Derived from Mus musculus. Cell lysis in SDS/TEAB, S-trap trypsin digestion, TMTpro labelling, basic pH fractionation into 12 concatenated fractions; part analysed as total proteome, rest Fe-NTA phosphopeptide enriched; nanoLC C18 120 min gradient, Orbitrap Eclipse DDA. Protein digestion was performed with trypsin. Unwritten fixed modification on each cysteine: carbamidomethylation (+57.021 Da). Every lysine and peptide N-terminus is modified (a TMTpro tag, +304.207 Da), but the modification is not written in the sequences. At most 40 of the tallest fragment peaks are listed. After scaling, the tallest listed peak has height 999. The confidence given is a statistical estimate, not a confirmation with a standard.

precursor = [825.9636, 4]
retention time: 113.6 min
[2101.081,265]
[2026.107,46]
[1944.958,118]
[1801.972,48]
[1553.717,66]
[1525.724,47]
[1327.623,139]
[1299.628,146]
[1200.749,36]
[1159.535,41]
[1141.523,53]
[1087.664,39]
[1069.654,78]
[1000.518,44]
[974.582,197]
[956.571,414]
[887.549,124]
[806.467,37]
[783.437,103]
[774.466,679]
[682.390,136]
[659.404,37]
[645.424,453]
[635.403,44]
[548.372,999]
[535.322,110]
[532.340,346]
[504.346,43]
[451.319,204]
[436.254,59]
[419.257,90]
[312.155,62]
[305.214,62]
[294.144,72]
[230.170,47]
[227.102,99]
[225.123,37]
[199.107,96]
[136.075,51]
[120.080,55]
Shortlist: {"NLIELSLLPSDTGRPDVFSPAPEPK": "confident"}
PTMs: only the fixed ones
Chemical formula: C137[13C]14H244N32[15N]4O45
Precursor error: -0.3 ppm
Intensity explained: 77%
Cleavages seen: 12 of 24
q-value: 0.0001
Protein match: Protein RRP5 homolog (Pdcd11, Q6NS46)
Location: 1400-1424
Protein's organism: Mus musculus
Fragment assignments: 548.372 -> y2, 774.466 -> b4, 645.424 -> b3, 956.571 -> b6-H2O, 532.340 -> b2, 2101.081 -> y17, 451.319 -> y1, 974.582 -> b6, 887.549 -> b5, 227.102 -> PE internal, 199.107 -> PE-CO internal, 419.257 -> b1, 1069.654 -> b7-H2O, 312.155 -> PDV internal, 305.214 -> intact tag, 120.080 -> F immonium, 1801.972 -> y14, 2026.107 -> b16, 504.346 -> a2, 1087.664 -> b7, 659.404 -> y3-H2O, 1200.749 -> b8